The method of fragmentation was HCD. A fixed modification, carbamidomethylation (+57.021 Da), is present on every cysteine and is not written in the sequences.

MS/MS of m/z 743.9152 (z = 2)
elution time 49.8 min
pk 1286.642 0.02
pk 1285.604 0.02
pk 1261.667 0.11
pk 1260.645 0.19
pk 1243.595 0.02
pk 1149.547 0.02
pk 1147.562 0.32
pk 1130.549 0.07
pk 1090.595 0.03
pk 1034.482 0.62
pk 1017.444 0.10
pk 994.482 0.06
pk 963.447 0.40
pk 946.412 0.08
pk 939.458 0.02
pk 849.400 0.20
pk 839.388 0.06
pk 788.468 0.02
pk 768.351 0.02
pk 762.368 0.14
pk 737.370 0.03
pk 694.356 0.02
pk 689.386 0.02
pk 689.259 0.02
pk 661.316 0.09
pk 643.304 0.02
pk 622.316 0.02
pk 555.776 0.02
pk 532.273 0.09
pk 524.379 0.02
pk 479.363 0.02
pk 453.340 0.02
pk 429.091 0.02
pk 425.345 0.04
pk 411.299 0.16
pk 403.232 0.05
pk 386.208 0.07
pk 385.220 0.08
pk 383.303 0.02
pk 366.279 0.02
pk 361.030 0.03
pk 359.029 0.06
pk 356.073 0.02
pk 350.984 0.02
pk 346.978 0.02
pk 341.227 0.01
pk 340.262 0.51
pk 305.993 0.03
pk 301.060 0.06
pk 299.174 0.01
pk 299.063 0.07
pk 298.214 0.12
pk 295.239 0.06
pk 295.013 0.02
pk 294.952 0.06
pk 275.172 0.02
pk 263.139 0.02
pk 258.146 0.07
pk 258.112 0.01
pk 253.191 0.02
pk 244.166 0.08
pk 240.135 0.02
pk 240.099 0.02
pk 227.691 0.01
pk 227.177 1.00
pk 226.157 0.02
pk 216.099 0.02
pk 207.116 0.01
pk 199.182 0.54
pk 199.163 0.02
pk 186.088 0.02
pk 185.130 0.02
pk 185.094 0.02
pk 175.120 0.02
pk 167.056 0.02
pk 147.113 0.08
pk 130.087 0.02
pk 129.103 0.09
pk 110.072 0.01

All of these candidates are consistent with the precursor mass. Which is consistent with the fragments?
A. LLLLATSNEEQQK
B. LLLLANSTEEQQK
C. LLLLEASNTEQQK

Chosen: B (LLLLANSTEEQQK). b and y ions matched to peaks: 13 for A, 15 for B and 10 for C.

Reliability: 99%
Peak identities:
m/z 227.177: b2
m/z 1034.482: y9
m/z 199.182: a2
m/z 340.262: b3
m/z 963.447: y8
m/z 1147.562: y10
m/z 849.400: y7
m/z 1260.645: y11
m/z 411.299: int LLLA
m/z 762.368: y6
m/z 298.214: int LLA
m/z 1017.444: y9-NH3
m/z 532.273: y4
m/z 129.103: y1-H2O
m/z 661.316: y5
m/z 385.220: y3-H2O
m/z 147.113: y1
m/z 946.412: y8-NH3
m/z 386.208: y3-NH3
m/z 1130.549: y10-NH3
m/z 258.146: y2-NH3
m/z 403.232: y3
m/z 643.304: y5-H2O
m/z 622.316: y11-NH3++
m/z 275.172: y2
m/z 130.087: y1-NH3
m/z 453.340: b4
m/z 524.379: b5
m/z 185.130: int LA
m/z 186.088: int AN
m/z 299.174: int LAN